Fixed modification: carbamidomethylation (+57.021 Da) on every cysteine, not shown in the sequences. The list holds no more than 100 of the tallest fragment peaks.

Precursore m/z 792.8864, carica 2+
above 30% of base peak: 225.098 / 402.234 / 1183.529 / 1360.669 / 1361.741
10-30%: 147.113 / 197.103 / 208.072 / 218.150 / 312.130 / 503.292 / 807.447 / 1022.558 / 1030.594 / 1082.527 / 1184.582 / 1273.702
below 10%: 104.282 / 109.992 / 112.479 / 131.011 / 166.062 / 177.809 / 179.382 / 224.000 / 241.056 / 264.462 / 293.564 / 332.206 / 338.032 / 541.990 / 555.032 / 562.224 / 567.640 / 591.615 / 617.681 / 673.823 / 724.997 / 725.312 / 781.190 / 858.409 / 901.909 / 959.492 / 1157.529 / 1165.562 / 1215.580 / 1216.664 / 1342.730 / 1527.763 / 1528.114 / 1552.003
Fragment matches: 147.11 = y1+ | 218.15 = y2+ | 402.23 = y4+ | 1360.67 = y13+ | 225.10 = b2+ | 312.13 = b3+ | 1183.53 = b11+ | 197.10 = a2+
Putative IDs:
* SHSGGEERLETPSAK [0.90]
Mods: none | Theoretical neutral mass: 1583.7540 Da | Precursor mass error: +2.7 ppm | Intensity explained: 50% | Organism: Homo sapiens | Measured neutral mass: 1583.758 Da

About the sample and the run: The sample under study is from Homo sapiens. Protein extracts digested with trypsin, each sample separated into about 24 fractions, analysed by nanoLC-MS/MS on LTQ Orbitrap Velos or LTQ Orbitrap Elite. Precursors were fragmented using HCD.